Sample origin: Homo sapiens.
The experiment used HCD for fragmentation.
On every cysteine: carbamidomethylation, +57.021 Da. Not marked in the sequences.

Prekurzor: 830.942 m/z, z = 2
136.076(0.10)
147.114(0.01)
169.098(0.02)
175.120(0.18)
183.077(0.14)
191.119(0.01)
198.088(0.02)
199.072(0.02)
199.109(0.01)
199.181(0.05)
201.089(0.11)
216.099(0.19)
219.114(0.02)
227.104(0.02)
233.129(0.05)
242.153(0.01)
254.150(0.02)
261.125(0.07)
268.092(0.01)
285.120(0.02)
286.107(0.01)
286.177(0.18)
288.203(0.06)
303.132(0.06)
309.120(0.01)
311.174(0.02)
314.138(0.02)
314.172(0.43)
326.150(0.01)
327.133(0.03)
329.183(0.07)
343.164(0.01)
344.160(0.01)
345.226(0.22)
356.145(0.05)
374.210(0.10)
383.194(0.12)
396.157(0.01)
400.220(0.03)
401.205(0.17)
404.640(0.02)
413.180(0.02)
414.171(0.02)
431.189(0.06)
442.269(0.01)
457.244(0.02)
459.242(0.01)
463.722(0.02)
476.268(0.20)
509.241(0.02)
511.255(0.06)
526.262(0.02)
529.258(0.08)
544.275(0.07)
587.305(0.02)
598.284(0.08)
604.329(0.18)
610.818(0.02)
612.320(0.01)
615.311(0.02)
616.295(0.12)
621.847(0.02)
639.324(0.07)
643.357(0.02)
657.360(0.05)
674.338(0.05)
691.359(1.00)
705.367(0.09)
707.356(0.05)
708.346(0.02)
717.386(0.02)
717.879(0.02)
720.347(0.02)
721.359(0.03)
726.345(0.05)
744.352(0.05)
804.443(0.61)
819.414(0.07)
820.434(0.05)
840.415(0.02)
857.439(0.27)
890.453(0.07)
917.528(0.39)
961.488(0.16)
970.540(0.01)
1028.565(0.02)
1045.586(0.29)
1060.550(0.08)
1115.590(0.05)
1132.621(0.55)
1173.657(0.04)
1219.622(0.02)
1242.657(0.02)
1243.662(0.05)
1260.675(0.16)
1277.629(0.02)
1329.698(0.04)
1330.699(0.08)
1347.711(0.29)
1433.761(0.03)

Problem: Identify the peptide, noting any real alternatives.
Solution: [Acetyl]-SALSQSQLISQMGIR (99%)

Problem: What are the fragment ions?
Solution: 175.120 -> y(1), 183.077 -> b(2)-18, 198.088 -> int SQ-18, 201.089 -> b(2), 216.099 -> int SQ, 242.153 -> int QL, 285.120 -> int SQS-18, 286.177 -> a(3), 288.203 -> y(2), 303.132 -> int SQS, 311.174 -> int LSQ-18, 314.172 -> b(3), 326.150 -> int QSQ-18, 329.183 -> int LSQ, 344.160 -> int QSQ, 345.226 -> y(3), 383.194 -> b(4)-18, 400.220 -> int ALSQ, 401.205 -> b(4), 431.189 -> int SQSQ, 442.269 -> int SQLI, 457.244 -> int QSQL, 459.242 -> y(4)-17, 476.268 -> y(4), 511.255 -> b(5)-18, 529.258 -> b(5), 587.305 -> y(5)-17, 598.284 -> b(6)-18, 604.329 -> y(5), 616.295 -> b(6), 674.338 -> y(6)-17, 691.359 -> y(6), 726.345 -> b(7)-18, 744.352 -> b(7), 804.443 -> y(7), 840.415 -> b(8)-17, 857.439 -> b(8), 917.528 -> y(8), 1028.565 -> y(9)-17, 1045.586 -> y(9), 1115.590 -> y(10)-17, 1132.621 -> y(10), 1242.657 -> y(11)-18, 1243.662 -> y(11)-17, 1260.675 -> y(11), 1329.698 -> y(12)-18, 1347.711 -> y(12)

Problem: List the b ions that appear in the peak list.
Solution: b2, b3, b4, b5, b6, b7 and b8.